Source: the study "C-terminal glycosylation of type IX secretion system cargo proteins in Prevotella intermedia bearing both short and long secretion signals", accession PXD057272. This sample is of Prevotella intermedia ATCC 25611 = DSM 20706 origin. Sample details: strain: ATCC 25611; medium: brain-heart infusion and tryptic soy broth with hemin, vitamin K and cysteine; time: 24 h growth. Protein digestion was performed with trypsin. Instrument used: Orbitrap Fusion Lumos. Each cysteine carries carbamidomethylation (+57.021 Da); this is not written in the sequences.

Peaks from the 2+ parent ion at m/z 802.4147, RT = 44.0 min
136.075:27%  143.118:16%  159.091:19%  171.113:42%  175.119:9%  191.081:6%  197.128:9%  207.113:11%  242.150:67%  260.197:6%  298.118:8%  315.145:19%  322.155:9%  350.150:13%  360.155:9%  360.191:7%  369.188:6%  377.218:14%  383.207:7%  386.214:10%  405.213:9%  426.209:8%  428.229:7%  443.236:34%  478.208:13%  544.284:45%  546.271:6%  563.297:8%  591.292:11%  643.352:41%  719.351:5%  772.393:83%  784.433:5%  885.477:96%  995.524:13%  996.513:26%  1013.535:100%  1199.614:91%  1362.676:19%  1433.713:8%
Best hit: GLAYWQIEVTGPNR, near certain
Modified residues: none
Chemical formula: C73H110N20O21
Calculated mass: 1602.8154 Da
Precursor error: -0.4 ppm
Backbone bonds with an ion: 11 of 13
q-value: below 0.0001
Residues the ladder does not order: G1-L2, P12-N13
Peak identities:
136.075:27%[Imm-Y]  143.118:16%[a2]  159.091:19%[Imm-W]  171.113:42%[b2]  175.119:9%[y1]  191.081:6%[?]  197.128:9%[?]  207.113:11%[?]  242.150:67%[b3]  260.197:6%[?]  298.118:8%[?]  315.145:19%[int WQ]  322.155:9%[int YW-CO]  350.150:13%[int YW]  360.155:9%[?]  360.191:7%[?]  369.188:6%[y3-NH3]  377.218:14%[a4]  383.207:7%[?]  386.214:10%[y3]  405.213:9%[b4]  426.209:8%[y4-NH3]  428.229:7%[int WQI]  443.236:34%[y4]  478.208:13%[int YWQ]  544.284:45%[y5]  546.271:6%[?]  563.297:8%[a5]  591.292:11%[b5]  643.352:41%[y6]  719.351:5%[b6]  772.393:83%[y7]  784.433:5%[?]  885.477:96%[y8]  995.524:13%[y9-H2O]  996.513:26%[y9-NH3]  1013.535:100%[y9]  1199.614:91%[y10]  1362.676:19%[y11]  1433.713:8%[y12]